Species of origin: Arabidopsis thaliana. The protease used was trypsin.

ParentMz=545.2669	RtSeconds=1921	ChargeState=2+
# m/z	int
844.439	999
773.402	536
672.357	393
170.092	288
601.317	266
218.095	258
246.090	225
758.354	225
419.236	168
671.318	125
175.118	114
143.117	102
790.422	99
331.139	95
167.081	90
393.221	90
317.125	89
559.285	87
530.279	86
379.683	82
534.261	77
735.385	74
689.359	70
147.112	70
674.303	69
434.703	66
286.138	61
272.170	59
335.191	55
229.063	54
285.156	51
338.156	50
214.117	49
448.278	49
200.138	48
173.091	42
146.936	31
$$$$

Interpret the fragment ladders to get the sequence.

Precursor at m/z 545.2669 and 2+, hence neutral mass 1088.519 Da.

Here is the y series, read from the C-terminus and starting from water plus a proton (19.018):
y1 175.118: +156.100 = R
y3 393.221: +218.103 = a gap that fits A + F (order open)
y4 530.279: +137.058 = H
y5 601.317: +71.038 = A
y6 672.357: +71.040 = A
y7 773.402: +101.045 = T
y8 844.439: +71.037 = A
Last y ion to MH+: 245.09 = a gap that fits M + N (order open)

Take a proton (1.007) as the start and read the b series from the N-terminus:
b2 246.090: +245.083 = a gap that fits M + N (order open)
b3 317.125: +71.035 = A

These singly charged ions give only part of the sequence: {245.083}ATAAH{218.103}R.

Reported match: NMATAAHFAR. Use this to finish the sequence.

Gap 245.083 -> NM (245.083)
Gap 218.103 -> FA (218.106)
Calculated mass 1088.519 Da; observed 1088.519 Da.

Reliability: 99%
Identified fragments:
844.439 → y8+
773.402 → y7+
672.357 → y6+
601.317 → y5+
218.095 → a2+
246.090 → b2+
175.118 → y1+
393.221 → y3+
317.125 → b3+
530.279 → y4+
229.063 → b2-NH3+
173.091 → int. AT
Further peaks fit a co-eluting peptide: FGQSHDFPR, 2+, precursor 545.76. Ions: y2+ 272.170, y3+ 419.236, y4+ 534.261, y5+ 671.318, y6+ 758.354